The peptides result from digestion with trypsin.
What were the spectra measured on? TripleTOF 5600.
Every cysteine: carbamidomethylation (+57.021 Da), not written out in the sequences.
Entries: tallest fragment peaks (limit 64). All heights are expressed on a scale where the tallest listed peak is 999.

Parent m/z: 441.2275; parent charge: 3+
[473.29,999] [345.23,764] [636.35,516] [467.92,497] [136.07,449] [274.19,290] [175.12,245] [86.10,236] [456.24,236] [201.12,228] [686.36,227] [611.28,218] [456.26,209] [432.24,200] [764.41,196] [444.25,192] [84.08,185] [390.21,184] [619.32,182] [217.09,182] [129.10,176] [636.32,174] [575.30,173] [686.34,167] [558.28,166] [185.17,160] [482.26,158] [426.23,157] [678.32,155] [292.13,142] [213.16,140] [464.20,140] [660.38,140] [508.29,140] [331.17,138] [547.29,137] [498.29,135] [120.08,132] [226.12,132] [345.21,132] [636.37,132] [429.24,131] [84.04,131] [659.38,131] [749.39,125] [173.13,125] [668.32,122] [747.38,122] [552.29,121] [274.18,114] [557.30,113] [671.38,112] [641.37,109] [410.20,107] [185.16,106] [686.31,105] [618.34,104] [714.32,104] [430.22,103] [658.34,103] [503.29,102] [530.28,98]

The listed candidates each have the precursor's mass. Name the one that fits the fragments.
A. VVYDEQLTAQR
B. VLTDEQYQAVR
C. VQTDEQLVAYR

Choice B (VLTDEQYQAVR).

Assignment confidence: almost certain
Annotation: 175.12 y1, 274.19 y2, 345.23 y3, 473.29 y4, 636.35 y5, 764.41 y6, 213.16 b2, 429.24 b4, 558.28 b5, 686.34 b6, 456.26 y4-NH3, 619.32 y5-NH3, 747.38 y6-NH3, 668.32 b6-H2O, 185.17 a2, 530.28 a5, 217.09 int TD, 292.13 int QY, 86.10 imm(L/I), 136.07 imm(Y)